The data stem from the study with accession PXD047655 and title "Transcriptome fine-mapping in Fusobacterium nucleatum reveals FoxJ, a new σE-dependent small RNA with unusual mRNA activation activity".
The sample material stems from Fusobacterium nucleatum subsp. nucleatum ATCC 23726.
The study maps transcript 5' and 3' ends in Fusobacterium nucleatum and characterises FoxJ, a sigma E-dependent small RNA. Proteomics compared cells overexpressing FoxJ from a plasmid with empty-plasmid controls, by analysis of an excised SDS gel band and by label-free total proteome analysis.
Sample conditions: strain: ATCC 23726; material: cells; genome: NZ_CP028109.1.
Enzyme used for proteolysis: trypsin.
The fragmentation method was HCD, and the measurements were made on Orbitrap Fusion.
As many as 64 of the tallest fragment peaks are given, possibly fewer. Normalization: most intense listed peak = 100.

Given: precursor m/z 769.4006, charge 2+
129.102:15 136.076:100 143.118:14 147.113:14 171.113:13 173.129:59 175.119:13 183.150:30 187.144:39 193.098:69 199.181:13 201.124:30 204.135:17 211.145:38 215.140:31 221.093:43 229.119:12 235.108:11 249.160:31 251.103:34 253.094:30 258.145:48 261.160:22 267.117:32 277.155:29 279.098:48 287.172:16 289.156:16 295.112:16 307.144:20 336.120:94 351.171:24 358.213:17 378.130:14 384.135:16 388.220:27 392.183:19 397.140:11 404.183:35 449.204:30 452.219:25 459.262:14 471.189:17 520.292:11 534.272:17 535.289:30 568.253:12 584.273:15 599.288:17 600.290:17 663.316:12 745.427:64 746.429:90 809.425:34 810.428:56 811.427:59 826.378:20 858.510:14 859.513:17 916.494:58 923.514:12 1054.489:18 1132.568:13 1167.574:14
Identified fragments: {"immonium Y": 136.076, "a2": 173.129, "b3": 258.145, "b2": 201.124, "y2": 307.144, "y6": 826.378, "y8": 1054.489, "y4": 534.272, "y1-H2O": 129.102, "y9": 1167.574, "y1": 147.113, "y5": 663.316}
Peptide call: SIGLLDIYENLC(cam)K
Probability: 99%
PTMs: carbamidomethylation on C12
Formula: C68H112N16O22S
Monoisotopic mass: 1536.7858 Da
Protein match: Site-specific tyrosine recombinase XerD (xerD, D5RCM9)
Protein positions: 274-286
Precursor neutral mass: 1536.787 Da
Residues whose order the peaks leave open: S1-I2, D6-I7, N10-L11